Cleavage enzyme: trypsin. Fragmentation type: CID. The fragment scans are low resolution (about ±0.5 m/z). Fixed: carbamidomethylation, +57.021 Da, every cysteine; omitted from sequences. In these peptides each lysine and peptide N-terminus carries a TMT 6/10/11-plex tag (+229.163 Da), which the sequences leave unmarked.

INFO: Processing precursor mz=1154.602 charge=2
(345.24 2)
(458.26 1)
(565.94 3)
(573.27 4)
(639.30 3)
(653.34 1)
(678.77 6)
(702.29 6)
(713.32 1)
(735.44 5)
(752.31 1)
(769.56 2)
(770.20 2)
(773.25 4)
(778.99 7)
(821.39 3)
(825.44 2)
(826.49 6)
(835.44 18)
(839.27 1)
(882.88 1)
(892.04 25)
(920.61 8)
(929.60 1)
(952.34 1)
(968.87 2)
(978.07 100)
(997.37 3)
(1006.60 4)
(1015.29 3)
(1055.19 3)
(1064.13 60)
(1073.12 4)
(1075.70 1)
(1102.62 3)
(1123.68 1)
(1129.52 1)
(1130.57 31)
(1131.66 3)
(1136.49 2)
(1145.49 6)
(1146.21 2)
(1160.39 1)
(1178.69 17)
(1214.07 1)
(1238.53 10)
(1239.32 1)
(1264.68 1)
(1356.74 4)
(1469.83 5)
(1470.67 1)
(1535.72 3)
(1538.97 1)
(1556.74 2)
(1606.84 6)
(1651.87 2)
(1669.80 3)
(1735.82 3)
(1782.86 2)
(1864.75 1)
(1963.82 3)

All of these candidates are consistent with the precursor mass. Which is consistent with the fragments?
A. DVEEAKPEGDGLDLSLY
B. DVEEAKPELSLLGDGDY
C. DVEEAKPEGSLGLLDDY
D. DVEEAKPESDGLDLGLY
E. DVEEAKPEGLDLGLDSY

B, sequence DVEEAKPELSLLGDGDY. Matched b and y fragment ions: 15 for A, 29 for B, 17 for C, 15 for D and 16 for E.

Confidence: 99%
Annotated peaks:
b3: 573.27
y6: 639.30
b4: 702.29
y7: 752.31
b5: 773.25
b10^2: 778.99
y8-H2O: 821.39
b11^2: 835.44
b12^2: 892.04
b13^2: 920.61
b14^2: 978.07
b15^2: 1006.60
b16^2: 1064.13
a6: 1102.62
b6: 1130.57
b6 M+1: 1131.66
precursor-H2O^2: 1145.49
y11: 1178.69
b8: 1356.74
b9: 1469.83
b9 M+1: 1470.67
y12: 1535.72
b10: 1556.74
y13: 1606.84
b11-H2O: 1651.87
b11: 1669.80
y14: 1735.82
b12: 1782.86
y16: 1963.82